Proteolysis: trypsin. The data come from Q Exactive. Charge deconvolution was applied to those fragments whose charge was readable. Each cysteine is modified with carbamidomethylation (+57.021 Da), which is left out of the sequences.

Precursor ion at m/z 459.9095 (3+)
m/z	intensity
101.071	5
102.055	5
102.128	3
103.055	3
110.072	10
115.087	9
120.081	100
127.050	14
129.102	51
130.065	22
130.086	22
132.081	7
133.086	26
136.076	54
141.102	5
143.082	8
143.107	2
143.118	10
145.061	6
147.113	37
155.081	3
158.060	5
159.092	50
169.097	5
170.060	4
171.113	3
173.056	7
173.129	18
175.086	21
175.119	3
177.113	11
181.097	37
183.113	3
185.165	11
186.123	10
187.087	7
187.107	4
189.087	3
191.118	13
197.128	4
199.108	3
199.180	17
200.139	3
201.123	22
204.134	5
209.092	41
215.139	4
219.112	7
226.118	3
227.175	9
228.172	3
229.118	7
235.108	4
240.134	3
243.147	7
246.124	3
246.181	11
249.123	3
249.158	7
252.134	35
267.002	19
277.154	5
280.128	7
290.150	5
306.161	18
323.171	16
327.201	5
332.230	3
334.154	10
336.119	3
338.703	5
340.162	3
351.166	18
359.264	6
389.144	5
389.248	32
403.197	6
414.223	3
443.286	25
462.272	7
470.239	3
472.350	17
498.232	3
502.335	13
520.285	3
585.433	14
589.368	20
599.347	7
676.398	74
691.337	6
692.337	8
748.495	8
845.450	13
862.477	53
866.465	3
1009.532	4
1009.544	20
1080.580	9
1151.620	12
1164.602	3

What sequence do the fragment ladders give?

Precursor: m/z 459.9095; charge: 3+; neutral mass: 1376.707 Da.

The y series goes from the C-terminus, and its starting value is water plus a proton (19.018):
y1 147.113: +128.095 = K
y3 332.230: +185.117 = a mass that would fit G + K
y4 389.248: +57.018 = G
y5 502.335: +113.087 = L/I
y6 589.368: +87.033 = S
y7 676.398: +87.030 = S
y8 862.477: +186.079 = W
y9 1009.544: +147.067 = F
y10 1080.580: +71.036 = A
y11 1151.620: +71.040 = A
From the last y ion to the intact peptide (MH+): 226.09 = a mass that would fit E + P

So far the sequence reads <226.09>AAFWSSLG<185.117>K, with masses in place of the unread parts. Leu and Ile weigh the same, so both are written L.

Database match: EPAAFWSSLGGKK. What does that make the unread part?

226.09: EP, 226.095 by calculation
185.117: GK, 185.116 by calculation
Calculated mass 1376.709 Da; observed 1376.707 Da.

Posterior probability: 98%
Peak annotations: 120.081 = imm F | 676.398 = y7 | 862.477 = y8 | 129.102 = y1-H2O | 159.092 = imm W | 209.092 = b2-H2O | 147.113 = y1 | 389.248 = y4 | 201.123 = int. SL | 130.086 = y1-NH3 | 1009.544 = y9 | 589.368 = y6 | 173.129 = int. SL-CO | 351.166 = b4-H2O | 306.161 = int. FW-CO | 502.335 = y5 | 191.118 = int. AF-CO | 845.450 = y8-NH3 | 1151.620 = y11 | 143.118 = int. LG-CO | 334.154 = int. FW | 186.123 = int. GK | 115.087 = int. AA-CO | 1080.580 = y10 | 143.082 = int. AA | 219.112 = int. AF | 280.128 = b3-H2O | 243.147 = int. GGK | 169.097 = int. PA | 102.055 = a1 | 290.150 = int. AAF | 338.703 = y7++ | 141.102 = int. PA-CO | 240.134 = int. PAA | 332.230 = y3 | 171.113 = int. LG | 498.232 = b5-H2O | 199.108 = a2 | 183.113 = int. SL-H2O